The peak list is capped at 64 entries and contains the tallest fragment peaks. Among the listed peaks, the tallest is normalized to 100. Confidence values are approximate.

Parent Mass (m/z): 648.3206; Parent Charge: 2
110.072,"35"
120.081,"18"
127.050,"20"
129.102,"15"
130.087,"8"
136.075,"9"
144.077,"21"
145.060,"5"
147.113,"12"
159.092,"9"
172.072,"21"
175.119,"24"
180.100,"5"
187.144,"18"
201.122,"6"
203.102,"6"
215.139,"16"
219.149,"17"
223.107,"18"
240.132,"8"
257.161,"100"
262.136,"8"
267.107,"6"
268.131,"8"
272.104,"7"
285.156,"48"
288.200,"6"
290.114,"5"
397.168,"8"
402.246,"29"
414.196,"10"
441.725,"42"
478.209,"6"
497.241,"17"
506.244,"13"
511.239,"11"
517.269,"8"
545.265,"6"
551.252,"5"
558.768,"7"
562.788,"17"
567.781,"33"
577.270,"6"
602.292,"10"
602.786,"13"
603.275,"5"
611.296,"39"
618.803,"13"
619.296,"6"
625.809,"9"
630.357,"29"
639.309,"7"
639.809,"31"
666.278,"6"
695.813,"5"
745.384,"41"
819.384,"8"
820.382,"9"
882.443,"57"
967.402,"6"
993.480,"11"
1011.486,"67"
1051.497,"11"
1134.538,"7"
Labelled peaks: 110.07 is H immonium; 144.08 is a1; 172.07 is b1; 175.12 is y1; 257.16 is a2; 267.11 is internal-EH; 268.13 is b2-NH3; 285.16 is b2; 288.20 is y2; 397.17 is b3-NH3; 402.25 is y3; 414.20 is b3; 441.73 is y7++; 497.24 is y8-H2O++; 506.24 is y8++; 517.27 is y4; 551.25 is b4; 562.79 is y9++; 630.36 is y5; 639.31 is parent-H2O++; 639.81 is parent-NH3++; 666.28 is b5; 745.38 is y6; 882.44 is y7; 993.48 is y8-H2O; 1011.49 is y8
Candidates:
- [Carbamidomethyl]-NLEHDLDNIR 85%
Calculated mass: 1294.6266 Da
Precursor mass error: +0.1 ppm
Backbone bonds with an ion: 9 of 9
Taxon: Psylliodes chrysocephalus

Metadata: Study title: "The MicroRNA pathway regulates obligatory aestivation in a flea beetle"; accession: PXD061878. Material from Psylliodes chrysocephalus was analysed. The study asks whether the microRNA pathway regulates obligatory summer dormancy (aestivation) in the cabbage stem flea beetle. Female adults fed dsRNA against Dicer-1 and Drosha, or control dsRNA against GFP, were sampled before aestivation (5 days) and during aestivation (15 days), with controls also at 30 days. Whole-body proteomes were compared by label-free quantification. The enzyme used for digestion was trypsin. Instrument: Q Exactive, HCD.